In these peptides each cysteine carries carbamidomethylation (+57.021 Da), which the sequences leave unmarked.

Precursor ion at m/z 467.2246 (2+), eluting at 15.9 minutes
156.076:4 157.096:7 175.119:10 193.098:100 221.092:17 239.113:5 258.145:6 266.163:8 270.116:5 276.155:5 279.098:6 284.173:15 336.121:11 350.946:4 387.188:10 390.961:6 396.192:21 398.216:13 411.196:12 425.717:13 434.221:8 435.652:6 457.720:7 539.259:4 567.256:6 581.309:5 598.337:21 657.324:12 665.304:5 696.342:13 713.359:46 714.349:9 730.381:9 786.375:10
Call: GYDSINHK
Probability: 95%
Close rivals: nothing close
Mods: none | Chemical formula: C40H60N12O14 | Calculated mass: 932.4352 Da | Precursor mass error: -0.6 ppm | Intensity explained: 55% | Cleavages seen: 4 of 7 | Protein: NADH dehydrogenase I chain G (nuoG, O66748) | Termini: one end was not made by the enzyme | Order taken from the database: G1-Y2, S4-I5, H7-K8
Peak annotations:
193.10,a2
221.09,b2
266.16,y2-H2O
279.10,int YD
284.17,y2
336.12,b3
398.22,y3
581.31,y5-NH3
598.34,y5
713.36,y6

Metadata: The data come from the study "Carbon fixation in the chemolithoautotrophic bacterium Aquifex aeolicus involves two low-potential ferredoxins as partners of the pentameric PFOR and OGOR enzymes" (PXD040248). The specimen is from Aquifex aeolicus. The sample: strain: VF5; material: cells; medium: SME mineral medium with thiosulfate under H2/CO2; time: late exponential phase; extract: total protein extract (5% SDS), S-Trap digestion. The enzyme used for digestion was trypsin. Peptides were fragmented with HCD and the spectra were recorded on Q Exactive.